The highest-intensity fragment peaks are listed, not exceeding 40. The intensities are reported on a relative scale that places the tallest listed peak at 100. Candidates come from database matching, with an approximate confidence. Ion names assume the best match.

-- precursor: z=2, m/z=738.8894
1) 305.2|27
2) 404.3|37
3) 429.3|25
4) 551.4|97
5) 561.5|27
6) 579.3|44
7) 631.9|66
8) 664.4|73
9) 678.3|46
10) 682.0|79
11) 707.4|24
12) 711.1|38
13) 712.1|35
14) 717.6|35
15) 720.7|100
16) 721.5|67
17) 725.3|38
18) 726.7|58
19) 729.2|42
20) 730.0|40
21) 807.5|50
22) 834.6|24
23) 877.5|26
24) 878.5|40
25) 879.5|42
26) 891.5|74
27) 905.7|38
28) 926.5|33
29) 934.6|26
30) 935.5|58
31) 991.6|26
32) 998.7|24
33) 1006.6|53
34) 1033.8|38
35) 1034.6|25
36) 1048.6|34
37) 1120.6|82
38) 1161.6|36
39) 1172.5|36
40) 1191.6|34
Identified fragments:
| m/z | ion |
|---|---|
| 305.2 | y3+ +GTK |
| 404.3 | y4+ +V |
| 551.4 | y5+ +F |
| 664.4 | y6+ +L |
| 834.6 | y8+ +VA |
| 891.5 | y9+ +G |
| 1006.6 | y10+ +D |
| 1120.6 | y11+ +N |
| 1191.6 | y12+ +A |
| 631.9 | y13++ +A |
| 926.5 | b10+ |
| 1172.5 | b12+ +FV |
Potential peptides:
* DVAANDGVALFVGTK | 0.99
Modifications: none | Molecular formula: C65H105N17O22 | Calculated mass: 1475.7620 Da | Error: +1.5 ppm | Explained intensity: 35% | Backbone bonds with an ion: 10 of 14 | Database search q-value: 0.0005 | Precursor neutral mass: 1475.764 Da | Residues the ladder does not order: D1-V2, V8-A9, G13-K15

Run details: The digesting enzyme was trypsin. Acquired on LTQ Orbitrap Velos with CID. Fragments were measured at unit resolution, so match them within 0.5 m/z.